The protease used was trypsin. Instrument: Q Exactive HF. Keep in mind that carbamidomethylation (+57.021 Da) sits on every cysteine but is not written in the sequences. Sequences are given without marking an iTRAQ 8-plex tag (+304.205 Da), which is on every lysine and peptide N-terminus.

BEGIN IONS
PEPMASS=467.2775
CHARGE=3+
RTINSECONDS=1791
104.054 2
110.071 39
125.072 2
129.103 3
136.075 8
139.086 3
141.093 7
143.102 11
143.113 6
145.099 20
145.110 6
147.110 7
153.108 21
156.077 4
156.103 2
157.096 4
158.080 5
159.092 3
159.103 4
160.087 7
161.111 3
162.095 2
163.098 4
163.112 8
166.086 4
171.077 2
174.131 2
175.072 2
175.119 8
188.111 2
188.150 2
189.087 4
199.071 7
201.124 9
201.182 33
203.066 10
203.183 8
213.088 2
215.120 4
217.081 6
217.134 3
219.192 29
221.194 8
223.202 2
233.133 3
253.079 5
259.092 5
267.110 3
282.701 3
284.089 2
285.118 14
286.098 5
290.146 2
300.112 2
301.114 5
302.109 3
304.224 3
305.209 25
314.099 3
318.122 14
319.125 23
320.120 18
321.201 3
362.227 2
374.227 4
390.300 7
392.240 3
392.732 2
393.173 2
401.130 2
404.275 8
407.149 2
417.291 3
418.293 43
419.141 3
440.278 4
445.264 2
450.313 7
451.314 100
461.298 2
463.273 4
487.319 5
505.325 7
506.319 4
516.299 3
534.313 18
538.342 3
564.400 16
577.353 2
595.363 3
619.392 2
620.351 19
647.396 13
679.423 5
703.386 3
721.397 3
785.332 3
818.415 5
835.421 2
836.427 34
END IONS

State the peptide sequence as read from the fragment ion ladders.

The neutral mass of the precursor (m/z 467.2775, 3+) is 1398.811 Da.

Reading the y ions from the C-terminus, with water plus a proton (19.018) as the start:
y1 451.314: +432.296 = K(+304.21)
y2 564.400: +113.086 = L/I
y3 679.423: +115.023 = D
MH+ exceeds the last y ion by 720.39, corresponding to an unresolved gap

The b-ion series, read from the N-terminus, with a start of 1.007 (one proton):
b1 418.293: +417.286 = L/I with the terminal +304.21
b2 505.325: +87.032 = S
b3 620.351: +115.026 = D
b4 721.397: +101.046 = T
b5 836.427: +115.030 = D
Last b ion to MH+ minus water: 545.38 = a gap that may be K(+304.21) + L/I (this step gives no order)

We match the spectrum to ISDTDIK, calculated mass 1398.818 Da. The steps do not tell L from I, so the letters chosen there are not shown by the ladders.

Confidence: very strong
Peak identities: 451.314 is y_1; 564.400 is y_2; 282.701 is y_2++; 679.423 is y_3; 418.293 is b_1; 505.325 is b_2; 620.351 is b_3; 721.397 is b_4; 836.427 is b_5; 487.319 is b_2-H2O; 703.386 is b_4-H2O; 818.415 is b_5-H2O; 390.300 is a_1; 305.209 is whole tag